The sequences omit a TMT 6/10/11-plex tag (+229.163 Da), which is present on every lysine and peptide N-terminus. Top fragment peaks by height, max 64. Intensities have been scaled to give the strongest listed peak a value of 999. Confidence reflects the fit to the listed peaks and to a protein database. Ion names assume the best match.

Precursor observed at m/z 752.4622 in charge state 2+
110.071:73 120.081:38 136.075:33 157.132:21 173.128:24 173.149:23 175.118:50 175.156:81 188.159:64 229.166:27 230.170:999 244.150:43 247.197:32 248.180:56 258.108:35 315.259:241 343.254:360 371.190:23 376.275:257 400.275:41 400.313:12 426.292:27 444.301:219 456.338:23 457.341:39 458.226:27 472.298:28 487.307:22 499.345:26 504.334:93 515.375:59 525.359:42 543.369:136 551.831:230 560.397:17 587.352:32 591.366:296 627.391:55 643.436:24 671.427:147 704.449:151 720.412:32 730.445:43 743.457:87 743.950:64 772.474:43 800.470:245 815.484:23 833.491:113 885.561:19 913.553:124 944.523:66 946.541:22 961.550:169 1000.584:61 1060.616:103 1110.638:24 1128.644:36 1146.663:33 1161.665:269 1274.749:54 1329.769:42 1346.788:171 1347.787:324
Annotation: 376.275 [y1 +K], 504.334 [y2 +Q], 591.366 [y3 +S], 704.449 [y4 +I], 833.491 [y5 +E], 961.550 [y6 +Q], 1060.616 [y7 +V], 1161.665 [y8 +T], 343.254 [b1 +I], 444.301 [b2 +T], 543.369 [b3 +V], 671.427 [b4 +Q], 800.470 [b5 +E], 913.553 [b6 +I], 1000.584 [b7 +S], 1128.644 [b8 +Q], 487.307 [y2-NH3], 815.484 [y5-H2O], 944.523 [y6-NH3], 426.292 [b2-H2O], 525.359 [b3-H2O], 1110.638 [b8-H2O], 315.259 [a1], 515.375 [a3], 643.436 [a4], 772.474 [a5], 885.561 [a6], 743.457 [parent-H2O++], 743.950 [parent-NH3++], 258.108 [internal-QE], 371.190 [internal-QEI], 458.226 [internal-TVQE], 230.170 [tag ion]
Sequence: ITVQEISQK, 0.99
PTMs: only the fixed ones; Theoretical neutral mass: 1502.9074 Da; Mass error: +1.6 ppm; Share of listed intensity explained: 72%; Cleavages seen: 8 of 8; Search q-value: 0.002; Protein match: DNA-directed RNA polymerase subunit beta (PF3D7_0215700, O96236); Taxon: Plasmodium falciparum

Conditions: This one is from Plasmodium falciparum. The study characterises the rhoptry protein ARO and its interacting protein AIP in Plasmodium falciparum and their role in red blood cell invasion. Proximity biotinylation (DiQ-BioID) was used: parasites expressing PfAIP-2xFKBP-GFP and a mCherry-FRB-BirA* ligase were split into rapalog-treated and untreated cultures, biotinylated proteins were enriched and compared by TMT labelling. Conditions of this sample: material: schizont-infected erythrocytes; genotype: PfAIP-2xFKBP-GFP with mCherry-FRB-BirA* ligase; extract: streptavidin enrichment of biotinylated proteins; method: TMT labelling, nanoLC-MS/MS Q Exactive Plus, positive DDA; mixed samples: rapalog-treated and untreated. enzyme=trypsin.